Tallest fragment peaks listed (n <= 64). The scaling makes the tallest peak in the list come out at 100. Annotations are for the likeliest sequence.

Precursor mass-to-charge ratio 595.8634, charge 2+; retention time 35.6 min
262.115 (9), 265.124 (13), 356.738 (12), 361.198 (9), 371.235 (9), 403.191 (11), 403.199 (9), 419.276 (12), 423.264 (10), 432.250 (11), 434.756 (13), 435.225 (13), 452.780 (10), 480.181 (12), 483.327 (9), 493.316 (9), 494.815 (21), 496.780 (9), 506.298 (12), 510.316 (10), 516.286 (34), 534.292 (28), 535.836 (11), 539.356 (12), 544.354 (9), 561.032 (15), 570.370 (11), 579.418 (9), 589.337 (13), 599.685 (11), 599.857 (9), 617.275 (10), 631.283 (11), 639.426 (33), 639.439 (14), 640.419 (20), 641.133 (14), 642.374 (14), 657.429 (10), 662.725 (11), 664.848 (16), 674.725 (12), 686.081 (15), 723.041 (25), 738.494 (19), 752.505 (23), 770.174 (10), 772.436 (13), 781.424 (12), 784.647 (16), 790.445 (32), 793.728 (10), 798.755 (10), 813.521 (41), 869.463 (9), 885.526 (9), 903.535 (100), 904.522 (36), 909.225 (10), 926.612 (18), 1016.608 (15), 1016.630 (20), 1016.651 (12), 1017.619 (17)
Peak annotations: 435.23 b4, 483.33 int(KQLI), 506.30 a5, 516.29 b5-18, 534.29 b5, 657.43 y6, 772.44 b7-18, 790.45 b7, 813.52 y8, 885.53 b8-18, 903.54 b8, 926.61 y9, 1016.61 b9, 1017.62 b9 M+1
Suggested sequence: YTLGVKQLIVG (confident)
Monoisotopic mass: 1189.7071 Da | Mass error: +4.4 ppm | Matched intensity: 34% | Measured neutral mass: 1189.712 Da | Order not fixed by the main ion series: Y1-T2, K6-Q7, V10-G11

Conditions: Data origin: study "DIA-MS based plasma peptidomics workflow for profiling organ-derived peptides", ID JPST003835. Sample origin: Mus musculus. Conditions of this sample: material: liver; extract: endogenous peptide extract. Protease treatment was omitted before the peptides were measured. Source instrument: timsTOF HT.